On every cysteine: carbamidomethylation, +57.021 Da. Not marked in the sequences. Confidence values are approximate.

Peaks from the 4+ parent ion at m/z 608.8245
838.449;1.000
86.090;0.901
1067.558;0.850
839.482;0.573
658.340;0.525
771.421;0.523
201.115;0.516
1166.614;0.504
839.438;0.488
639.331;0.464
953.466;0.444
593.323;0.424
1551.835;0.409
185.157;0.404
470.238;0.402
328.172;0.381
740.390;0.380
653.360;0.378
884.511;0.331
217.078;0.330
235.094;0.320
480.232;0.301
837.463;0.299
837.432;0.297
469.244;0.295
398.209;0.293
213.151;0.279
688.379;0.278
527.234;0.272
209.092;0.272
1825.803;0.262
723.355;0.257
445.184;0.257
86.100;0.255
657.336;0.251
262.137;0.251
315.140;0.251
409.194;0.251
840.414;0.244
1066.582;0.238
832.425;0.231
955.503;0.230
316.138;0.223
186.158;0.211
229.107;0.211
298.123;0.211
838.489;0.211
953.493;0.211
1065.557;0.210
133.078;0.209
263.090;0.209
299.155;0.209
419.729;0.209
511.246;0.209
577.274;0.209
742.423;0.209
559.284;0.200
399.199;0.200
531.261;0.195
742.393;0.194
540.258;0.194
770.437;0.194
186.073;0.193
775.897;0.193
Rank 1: IVDLSEIIANAQVIDPSALAHN(+0.98)K
P(correct): 40%
Neutral mass: 2431.269 Da
Assigned peaks: 262.137 -> y2; 399.199 -> y3; 419.729 -> y8^2; 470.238 -> y4; 639.331 -> b6-H2O; 657.336 -> b6; 770.437 -> b7; 838.449 -> y8; 953.466 -> y9

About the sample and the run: Proteins were proteolysed with trypsin.